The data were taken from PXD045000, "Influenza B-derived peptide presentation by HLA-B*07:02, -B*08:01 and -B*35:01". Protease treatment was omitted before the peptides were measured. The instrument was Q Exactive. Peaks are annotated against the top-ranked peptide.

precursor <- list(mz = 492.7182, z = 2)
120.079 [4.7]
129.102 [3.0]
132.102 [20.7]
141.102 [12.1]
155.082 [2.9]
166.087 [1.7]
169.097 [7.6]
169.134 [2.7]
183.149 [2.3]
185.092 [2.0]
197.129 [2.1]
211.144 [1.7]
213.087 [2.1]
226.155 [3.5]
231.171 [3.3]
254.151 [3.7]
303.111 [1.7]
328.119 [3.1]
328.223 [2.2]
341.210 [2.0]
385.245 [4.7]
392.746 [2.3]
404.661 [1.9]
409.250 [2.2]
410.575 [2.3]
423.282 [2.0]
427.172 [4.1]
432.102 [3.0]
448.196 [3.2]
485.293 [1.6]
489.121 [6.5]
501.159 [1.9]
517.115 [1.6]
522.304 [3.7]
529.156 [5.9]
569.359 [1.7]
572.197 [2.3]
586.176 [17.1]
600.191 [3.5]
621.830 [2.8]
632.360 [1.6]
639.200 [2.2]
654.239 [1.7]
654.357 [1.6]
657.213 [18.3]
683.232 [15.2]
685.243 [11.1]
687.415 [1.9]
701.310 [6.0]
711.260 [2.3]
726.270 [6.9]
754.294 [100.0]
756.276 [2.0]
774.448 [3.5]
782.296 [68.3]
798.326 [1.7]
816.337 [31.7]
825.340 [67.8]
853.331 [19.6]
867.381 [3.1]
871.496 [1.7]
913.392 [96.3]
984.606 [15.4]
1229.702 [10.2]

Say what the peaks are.
132.102	y1
701.310	y6
816.337	y7
913.392	y8
169.097	b2
853.331	b8
427.172	b8++
798.326	y7-H2O
448.196	y8-H2O++
141.102	a2
825.340	a8

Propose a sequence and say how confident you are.
1) APDSEEHSL | fairly high

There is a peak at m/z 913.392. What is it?
For m/z 913.392, the assignment is y8: the last 8 residues (PDSEEHSL), charge 1+.

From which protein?
TBC1 domain family member 9 (TBC1D9, Q6ZT07), residues 1118 to 1126.

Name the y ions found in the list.
y1, y6, y7 and y8.